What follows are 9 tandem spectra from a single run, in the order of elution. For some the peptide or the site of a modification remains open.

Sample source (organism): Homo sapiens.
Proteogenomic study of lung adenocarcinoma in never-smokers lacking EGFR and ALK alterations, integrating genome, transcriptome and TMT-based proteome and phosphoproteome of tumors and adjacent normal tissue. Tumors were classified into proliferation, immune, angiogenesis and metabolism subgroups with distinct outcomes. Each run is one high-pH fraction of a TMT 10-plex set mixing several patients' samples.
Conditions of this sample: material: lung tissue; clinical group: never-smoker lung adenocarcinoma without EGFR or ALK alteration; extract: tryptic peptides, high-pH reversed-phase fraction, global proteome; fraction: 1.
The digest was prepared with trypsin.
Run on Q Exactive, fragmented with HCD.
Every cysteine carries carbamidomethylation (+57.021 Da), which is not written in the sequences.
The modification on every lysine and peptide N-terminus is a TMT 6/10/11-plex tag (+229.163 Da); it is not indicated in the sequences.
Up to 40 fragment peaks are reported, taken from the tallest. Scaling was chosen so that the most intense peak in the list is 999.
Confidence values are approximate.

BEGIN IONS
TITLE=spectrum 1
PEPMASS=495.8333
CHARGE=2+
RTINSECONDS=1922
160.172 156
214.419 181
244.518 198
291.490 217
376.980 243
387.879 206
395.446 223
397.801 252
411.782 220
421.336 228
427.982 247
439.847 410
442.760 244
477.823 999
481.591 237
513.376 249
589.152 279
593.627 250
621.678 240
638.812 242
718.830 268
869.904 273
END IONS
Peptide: no peptide assigned

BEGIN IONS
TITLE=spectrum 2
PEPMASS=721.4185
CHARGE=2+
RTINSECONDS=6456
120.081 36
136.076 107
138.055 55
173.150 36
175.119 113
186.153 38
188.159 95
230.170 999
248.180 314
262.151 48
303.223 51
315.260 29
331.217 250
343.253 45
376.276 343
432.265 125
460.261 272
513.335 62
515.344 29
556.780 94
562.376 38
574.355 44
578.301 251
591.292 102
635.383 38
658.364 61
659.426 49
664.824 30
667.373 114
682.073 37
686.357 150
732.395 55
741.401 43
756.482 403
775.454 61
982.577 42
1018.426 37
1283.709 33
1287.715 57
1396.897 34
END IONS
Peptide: TEPEPPSVK - 90%
Calculated monoisotopic mass: 1440.8230 Da
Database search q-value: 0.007
Order taken from the database: P3-E4, S7-V8
Ions assigned: {"230.170": "tag ion", "756.482": "y5", "376.276": "y1", "460.261": "b2", "331.217": "b1", "686.357": "b4", "432.265": "a2", "658.364": "a4", "303.223": "a1", "659.426": "y4", "982.577": "y7", "562.376": "y3"}

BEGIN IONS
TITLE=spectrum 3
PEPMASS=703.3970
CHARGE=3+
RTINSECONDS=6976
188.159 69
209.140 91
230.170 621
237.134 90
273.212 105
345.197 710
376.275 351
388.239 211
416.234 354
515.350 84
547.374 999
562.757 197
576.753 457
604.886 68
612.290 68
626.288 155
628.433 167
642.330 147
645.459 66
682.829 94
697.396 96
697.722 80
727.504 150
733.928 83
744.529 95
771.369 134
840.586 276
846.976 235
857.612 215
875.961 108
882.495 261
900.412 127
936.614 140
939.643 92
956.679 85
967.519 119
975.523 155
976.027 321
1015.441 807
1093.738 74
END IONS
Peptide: none found

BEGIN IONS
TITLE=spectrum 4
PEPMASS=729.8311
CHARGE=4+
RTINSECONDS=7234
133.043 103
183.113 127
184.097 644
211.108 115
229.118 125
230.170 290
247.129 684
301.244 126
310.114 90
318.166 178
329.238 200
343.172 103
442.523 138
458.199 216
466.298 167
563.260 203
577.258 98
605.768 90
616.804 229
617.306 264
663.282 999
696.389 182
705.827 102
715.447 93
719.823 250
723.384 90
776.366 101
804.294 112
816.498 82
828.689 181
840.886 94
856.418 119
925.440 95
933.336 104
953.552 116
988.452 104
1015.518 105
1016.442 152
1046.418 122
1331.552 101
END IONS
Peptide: unidentified

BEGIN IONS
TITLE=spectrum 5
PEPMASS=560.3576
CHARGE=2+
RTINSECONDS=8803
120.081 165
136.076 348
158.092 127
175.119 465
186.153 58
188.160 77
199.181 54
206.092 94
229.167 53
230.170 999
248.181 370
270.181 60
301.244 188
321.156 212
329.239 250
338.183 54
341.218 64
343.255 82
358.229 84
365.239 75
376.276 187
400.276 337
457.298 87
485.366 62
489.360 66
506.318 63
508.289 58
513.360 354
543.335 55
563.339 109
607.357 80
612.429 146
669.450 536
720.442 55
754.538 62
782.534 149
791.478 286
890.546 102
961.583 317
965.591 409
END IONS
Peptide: no reliable match

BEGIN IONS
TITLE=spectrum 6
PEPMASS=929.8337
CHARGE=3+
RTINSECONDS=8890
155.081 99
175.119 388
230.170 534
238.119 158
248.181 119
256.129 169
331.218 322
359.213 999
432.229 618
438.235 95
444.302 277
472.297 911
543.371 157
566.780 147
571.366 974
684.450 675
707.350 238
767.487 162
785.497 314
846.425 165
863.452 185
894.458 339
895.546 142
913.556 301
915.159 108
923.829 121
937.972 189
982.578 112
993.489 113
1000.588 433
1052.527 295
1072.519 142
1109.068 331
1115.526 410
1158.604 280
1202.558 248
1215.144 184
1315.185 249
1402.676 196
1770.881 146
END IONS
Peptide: unassigned

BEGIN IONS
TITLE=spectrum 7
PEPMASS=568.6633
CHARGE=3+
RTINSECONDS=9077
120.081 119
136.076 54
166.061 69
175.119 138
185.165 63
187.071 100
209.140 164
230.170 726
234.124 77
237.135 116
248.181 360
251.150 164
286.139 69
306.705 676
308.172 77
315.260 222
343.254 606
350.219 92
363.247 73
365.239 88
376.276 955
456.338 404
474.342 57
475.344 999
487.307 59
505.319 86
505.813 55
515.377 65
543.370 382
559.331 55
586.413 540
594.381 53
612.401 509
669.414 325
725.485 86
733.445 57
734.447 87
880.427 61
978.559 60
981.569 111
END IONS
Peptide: not identified

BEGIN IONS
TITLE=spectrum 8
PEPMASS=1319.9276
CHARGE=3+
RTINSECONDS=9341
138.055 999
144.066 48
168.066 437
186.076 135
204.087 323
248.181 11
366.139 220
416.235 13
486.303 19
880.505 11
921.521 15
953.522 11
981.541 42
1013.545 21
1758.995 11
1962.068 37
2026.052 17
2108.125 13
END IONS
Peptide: unknown

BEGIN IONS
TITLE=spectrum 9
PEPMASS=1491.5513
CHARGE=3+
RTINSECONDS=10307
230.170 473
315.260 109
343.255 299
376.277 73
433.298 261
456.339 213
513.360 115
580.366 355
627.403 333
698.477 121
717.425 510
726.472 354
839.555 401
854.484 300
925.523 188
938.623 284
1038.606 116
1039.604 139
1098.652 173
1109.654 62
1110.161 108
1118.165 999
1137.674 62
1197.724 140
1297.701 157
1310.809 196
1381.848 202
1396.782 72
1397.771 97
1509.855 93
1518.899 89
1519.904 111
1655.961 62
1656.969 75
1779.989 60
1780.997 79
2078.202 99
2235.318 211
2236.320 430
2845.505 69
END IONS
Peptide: not identified